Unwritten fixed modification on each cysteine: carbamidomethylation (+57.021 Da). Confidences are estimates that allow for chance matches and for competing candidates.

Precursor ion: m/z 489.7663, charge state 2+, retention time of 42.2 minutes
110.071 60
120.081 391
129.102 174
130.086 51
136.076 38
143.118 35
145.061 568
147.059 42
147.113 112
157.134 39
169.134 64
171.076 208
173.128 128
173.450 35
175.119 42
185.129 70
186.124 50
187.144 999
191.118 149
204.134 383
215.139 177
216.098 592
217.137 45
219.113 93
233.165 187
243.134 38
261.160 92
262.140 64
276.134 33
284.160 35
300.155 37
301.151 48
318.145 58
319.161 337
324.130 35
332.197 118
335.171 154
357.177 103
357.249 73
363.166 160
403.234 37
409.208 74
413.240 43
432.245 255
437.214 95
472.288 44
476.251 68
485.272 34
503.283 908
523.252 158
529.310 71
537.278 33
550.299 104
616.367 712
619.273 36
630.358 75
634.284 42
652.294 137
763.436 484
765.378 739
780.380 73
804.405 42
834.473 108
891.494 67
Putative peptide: SGAFIALDGK
Match confidence: 0.99
Modified residues: none; Molecular formula: C44H71N11O14; Calculated monoisotopic mass: 977.5182 Da; Precursor mass error: -0.2 ppm; Bond coverage: 9 of 9; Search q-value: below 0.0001; Measured neutral mass: 977.518 Da; Residues whose order the peaks leave open: none
Fragment matches:
y5: 503.283
y6: 616.367
b3: 216.098
b2: 145.061
y7: 763.436
Imm-F: 120.081
y2: 204.134
y3: 319.161
y4: 432.245
int FI-CO: 233.165
y1-H2O: 129.102
b4: 363.166
a4: 335.171
int AF-CO: 191.118
int AFI: 332.197
y1: 147.113
y8: 834.473
int ALDG: 357.177
int AF: 219.113
int FI: 261.160
int IA: 185.129
b5: 476.251
y9: 891.494
y1-NH3: 130.086
y2-H2O: 186.124
y3-H2O: 301.151
int IALD: 413.240
int IA-CO: 157.134
int ALD: 300.155
int AFIA: 403.234
y5-H2O: 485.272
int GAF: 276.134

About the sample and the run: The study covers Sulfurospirillum multivorans and Sulfurospirillum cavolei NBRC 109482. Sample conditions: material: cells; extract: crude extract, short SDS gel cleanup. Enzyme used for proteolysis: trypsin. Fragmentation was carried out by HCD, with Orbitrap Fusion as the instrument.